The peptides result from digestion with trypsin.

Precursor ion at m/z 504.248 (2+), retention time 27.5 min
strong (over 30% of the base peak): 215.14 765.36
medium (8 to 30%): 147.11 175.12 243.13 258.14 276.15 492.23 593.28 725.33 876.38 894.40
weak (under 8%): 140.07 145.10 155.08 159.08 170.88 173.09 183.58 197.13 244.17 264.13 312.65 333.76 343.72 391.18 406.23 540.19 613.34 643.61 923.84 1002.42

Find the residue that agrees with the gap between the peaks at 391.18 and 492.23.
gap=101.05; residue=threonine (T); residue mass=101.05

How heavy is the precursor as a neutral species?
The value is 1006.481 Da, the product of (m/z − 1.00728) and 2.

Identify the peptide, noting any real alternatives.
LETATTDEK
Probability: 99%

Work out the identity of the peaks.
145.10 → internal-TA-CO
147.11 → y1
155.08 → internal-TA-H2O
173.09 → internal-TA
215.14 → a2
243.13 → b2
258.14 → y2-H2O
276.15 → y2
391.18 → y3
492.23 → y4
593.28 → y5
765.36 → y7
894.40 → y8

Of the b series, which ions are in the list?
b2.

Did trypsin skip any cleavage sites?
Missed sites: 0.

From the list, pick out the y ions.
y1, y2, y3, y4, y5, y7 and y8.

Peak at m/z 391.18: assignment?
m/z 391.18 = y3; the last 3 residues (DEK), charge 1+.